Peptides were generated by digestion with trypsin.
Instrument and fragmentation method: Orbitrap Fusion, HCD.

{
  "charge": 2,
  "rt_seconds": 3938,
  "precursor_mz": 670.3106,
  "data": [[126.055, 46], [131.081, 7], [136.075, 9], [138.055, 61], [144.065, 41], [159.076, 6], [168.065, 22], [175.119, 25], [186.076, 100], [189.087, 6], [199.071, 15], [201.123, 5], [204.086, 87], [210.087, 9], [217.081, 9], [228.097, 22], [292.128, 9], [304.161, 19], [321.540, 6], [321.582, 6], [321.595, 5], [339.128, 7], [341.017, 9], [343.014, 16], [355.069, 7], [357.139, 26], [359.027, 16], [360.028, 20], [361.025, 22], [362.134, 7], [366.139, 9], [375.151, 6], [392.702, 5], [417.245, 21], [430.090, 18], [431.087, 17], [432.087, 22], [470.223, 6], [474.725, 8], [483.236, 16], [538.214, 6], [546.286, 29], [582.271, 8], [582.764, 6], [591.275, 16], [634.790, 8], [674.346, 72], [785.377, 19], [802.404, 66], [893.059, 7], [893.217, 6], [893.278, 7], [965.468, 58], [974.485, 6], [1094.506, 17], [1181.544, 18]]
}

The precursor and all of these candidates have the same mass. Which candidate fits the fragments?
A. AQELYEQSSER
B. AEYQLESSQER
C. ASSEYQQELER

C, i.e. ASSEYQQELER.

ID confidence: 99%
Fragment matches: y5 674.346, y6 802.404, y7 965.468, y4 546.286, b4-H2O 357.139, y1 175.119, b3-H2O 228.097, y3 417.245, y2 304.161, y6-NH3 785.377, y9 1181.544, y8 1094.506, y9 2+ 591.275, y7 2+ 483.236, int. SE-H2O 199.071, int. SE 217.081, int. YQ 292.128, Y immonium 136.075, y7-NH3 2+ 474.725, y9-H2O 2+ 582.271, y10 2+ 634.790, a2 131.081, b2 159.076, int. SE-CO 189.087, b4 375.151, y9-NH3 2+ 582.764, b5 538.214, y6-H2O 2+ 392.702